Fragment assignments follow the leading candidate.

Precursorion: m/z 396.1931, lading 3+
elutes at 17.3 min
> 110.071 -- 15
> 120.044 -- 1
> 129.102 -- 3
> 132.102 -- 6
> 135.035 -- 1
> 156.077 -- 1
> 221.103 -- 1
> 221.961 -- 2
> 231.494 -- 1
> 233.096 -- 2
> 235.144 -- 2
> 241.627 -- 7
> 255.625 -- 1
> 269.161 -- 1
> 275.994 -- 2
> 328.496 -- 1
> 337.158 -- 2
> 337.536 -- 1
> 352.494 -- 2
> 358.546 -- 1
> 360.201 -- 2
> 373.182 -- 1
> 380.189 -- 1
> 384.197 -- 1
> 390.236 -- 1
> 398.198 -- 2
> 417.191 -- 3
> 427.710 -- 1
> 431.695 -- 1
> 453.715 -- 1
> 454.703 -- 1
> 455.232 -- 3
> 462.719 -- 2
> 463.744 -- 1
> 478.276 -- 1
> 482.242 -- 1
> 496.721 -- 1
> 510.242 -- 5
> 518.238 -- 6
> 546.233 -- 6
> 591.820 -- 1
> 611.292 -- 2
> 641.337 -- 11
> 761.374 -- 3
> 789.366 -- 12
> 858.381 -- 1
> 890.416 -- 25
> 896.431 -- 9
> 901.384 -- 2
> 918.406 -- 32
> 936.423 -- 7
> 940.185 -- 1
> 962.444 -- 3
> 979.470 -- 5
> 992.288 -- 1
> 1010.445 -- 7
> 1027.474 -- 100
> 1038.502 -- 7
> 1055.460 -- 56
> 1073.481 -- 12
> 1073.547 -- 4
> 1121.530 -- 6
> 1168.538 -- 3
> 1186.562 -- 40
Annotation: 132.102 y1 +L, 269.161 y2 +H, 398.198 y3 +E, 641.337 y5 +SR, 463.744 y7(2+) +RE, 417.191 b3 +MER, 546.233 b4 +E, 789.366 b6 +SR, 918.406 b7 +E, 1055.460 b8 +H, 380.189 y3-H2O, 455.232 y7-NH3(2+), 1038.502 y8-NH3, 901.384 b7-NH3, 233.096 a2, 518.238 a4, 761.374 a6, 890.416 a7, 1027.474 a8, 1186.562 precursor, 373.182 int(RES), 510.242 int(SREH), 110.071 imm H
Proposed peptide: MERESREHL
Certainty: near certain
Calculated monoisotopic mass: 1185.5561 Da | Precursor error: +1.2 ppm | Matched intensity: 76% | Cleavages seen: 6 of 8 | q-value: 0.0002 | Species: Homo sapiens | Observed mass: 1185.557 Da | Order not shown by the fragments: M1-E2, S5-R6

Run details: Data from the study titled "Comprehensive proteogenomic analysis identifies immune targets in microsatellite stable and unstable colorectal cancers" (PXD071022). The sample originates from Homo sapiens. Conditions of this sample: material: primary tumor tissue (large intestine); clinical group: colorectal adenocarcinoma; extract: HLA class I peptides (W6/32 immunoprecipitation). Data were acquired on peptides that had not been treated with a protease. Instrument used: Orbitrap Ascend.